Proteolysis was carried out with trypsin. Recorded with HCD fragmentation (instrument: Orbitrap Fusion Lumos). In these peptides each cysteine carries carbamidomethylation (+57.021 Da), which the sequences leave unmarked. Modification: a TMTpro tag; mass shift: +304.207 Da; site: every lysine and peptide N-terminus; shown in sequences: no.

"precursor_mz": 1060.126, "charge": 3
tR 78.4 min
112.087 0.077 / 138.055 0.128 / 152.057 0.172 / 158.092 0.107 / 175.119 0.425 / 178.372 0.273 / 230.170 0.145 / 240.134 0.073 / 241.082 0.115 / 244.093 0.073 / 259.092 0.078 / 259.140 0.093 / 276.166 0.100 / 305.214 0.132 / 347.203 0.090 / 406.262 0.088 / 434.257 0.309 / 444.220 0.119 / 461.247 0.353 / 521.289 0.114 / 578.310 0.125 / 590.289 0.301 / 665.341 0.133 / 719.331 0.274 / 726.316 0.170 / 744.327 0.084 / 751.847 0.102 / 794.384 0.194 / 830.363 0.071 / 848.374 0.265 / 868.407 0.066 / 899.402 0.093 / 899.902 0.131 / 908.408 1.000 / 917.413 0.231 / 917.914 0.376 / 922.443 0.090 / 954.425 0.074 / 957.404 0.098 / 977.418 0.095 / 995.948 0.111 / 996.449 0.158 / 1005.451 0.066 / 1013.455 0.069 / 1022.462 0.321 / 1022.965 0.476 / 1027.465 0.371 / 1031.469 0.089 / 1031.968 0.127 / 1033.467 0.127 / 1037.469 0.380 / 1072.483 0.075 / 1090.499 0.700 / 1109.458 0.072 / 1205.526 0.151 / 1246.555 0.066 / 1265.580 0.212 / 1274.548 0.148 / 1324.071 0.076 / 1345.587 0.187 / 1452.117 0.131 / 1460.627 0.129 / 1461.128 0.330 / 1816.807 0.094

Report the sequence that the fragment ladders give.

The uncharged mass of the precursor at m/z 1060.126 (3+) is 3177.356 Da.

y ions in order from the C-terminus, measured from water plus a proton (19.018):
y1 175.119: +156.101 = R
y2 276.166: +101.047 = T
y3 347.203: +71.037 = A
y4 461.247: +114.044 = N
y5 590.289: +129.042 = E
y6 719.331: +129.042 = E
y7 848.374: +129.043 = E
y8 977.418: +129.044 = E
y9 1090.499: +113.081 = L/I
y10 1205.526: +115.027 = D
Subtracting the last y ion from MH+: 1972.84 = a gap, not read here

b ladder (N-terminus first), start = proton (1.007):
b1 434.257: +433.250 = E with the terminal +304.21
b2 521.289: +87.032 = S
b3 578.310: +57.021 = G
b4 665.341: +87.031 = S
b5 794.384: +129.043 = E
b6 922.443: +128.059 = Q
b7 1037.469: +115.026 = D
b9 1265.580: +228.111 = perhaps D + L/I, or E + V, or M + P (order unknown)

The complement of y 1205.526 lies 708.26 from b 1265.580: a gap, not read here

What the steps support is ESGSEQD<228.111><708.26>DLEEEENATR; they leave the rest open. Any L could be I.

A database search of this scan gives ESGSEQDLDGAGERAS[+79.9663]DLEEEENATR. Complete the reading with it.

LD weighs 228.111, for the gap of 228.111.
GAGERAS[+79.9663] weighs 708.259, for the gap of 708.26.
Peptide mass: 3177.354 Da (calculated).

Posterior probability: 99%
Peaks accounted for:
908.408  y17-H3PO4^2+
1090.499  y9
1022.965  y19-H3PO4^2+ M+1
175.119  y1
1037.469  b7
1027.465  precursor-H3PO4^3+
461.247  y4
1022.462  y19-H3PO4^2+
434.257  b1
590.289  y5
719.331  y6
848.374  y7
1265.580  b9
794.384  b5
1345.587  y12-H3PO4
996.449  b17-H3PO4^2+ M+1
1205.526  y10
1274.548  y11-H3PO4
665.341  b4
305.214  intact tag
578.310  b3
444.220  y4-NH3
241.082  int(EE-H2O)
521.289  b2
995.948  b17-H3PO4^2+
158.092  y1-NH3
276.166  y2
957.404  y17^2+
977.418  y8
259.140  y2-NH3
347.203  y3
922.443  b6
406.262  a1
259.092  int(EE)
112.087  imm(R-NH3)
1324.071  y25-H3PO4^2+
1072.483  y9-H2O
244.093  int(QD)
830.363  y7-H2O
868.407  b14^2+